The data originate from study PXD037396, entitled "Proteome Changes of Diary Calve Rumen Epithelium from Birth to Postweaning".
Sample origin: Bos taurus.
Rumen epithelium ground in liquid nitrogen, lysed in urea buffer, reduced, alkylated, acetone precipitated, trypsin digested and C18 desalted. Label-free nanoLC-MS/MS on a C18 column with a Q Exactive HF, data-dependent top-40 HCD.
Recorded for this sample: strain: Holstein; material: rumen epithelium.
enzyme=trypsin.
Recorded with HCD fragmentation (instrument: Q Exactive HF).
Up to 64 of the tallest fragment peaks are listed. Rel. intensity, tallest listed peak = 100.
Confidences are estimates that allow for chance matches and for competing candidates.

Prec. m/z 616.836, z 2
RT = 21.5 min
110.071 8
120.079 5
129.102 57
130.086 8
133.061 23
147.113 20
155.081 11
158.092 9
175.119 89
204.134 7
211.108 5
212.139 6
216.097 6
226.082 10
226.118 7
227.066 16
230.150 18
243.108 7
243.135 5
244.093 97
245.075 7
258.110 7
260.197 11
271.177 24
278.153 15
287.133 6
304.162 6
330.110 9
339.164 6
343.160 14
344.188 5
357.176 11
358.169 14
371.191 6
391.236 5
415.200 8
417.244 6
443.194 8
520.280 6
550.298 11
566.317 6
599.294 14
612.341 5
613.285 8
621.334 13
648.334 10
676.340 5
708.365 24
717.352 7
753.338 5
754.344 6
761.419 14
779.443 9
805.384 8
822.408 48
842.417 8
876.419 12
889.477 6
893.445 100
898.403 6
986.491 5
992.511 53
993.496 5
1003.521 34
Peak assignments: 147.113: y1 +K | 278.153: y2 +M | 391.236: y3 +I | 520.280: y4 +E | 648.334: y5 +Q | 761.419: y6 +L | 889.477: y7 +Q | 1003.521: y8 +N | 566.317: y9^2+ +K | 230.150: b2 +TK | 344.188: b3 +N | 129.102: y1-H2O | 130.086: y1-NH3 | 986.491: y8-NH3 | 212.139: b2-H2O
Rank 1: TKNQLQEIMK (99%)
PTMs: none; Chemical formula: C52H93N15O17S; Theoretical neutral mass: 1231.6595 Da; Intensity explained: 21%; Bond coverage: 9 of 9; Neutral mass: 1231.657 Da; Stretches of unproven order: none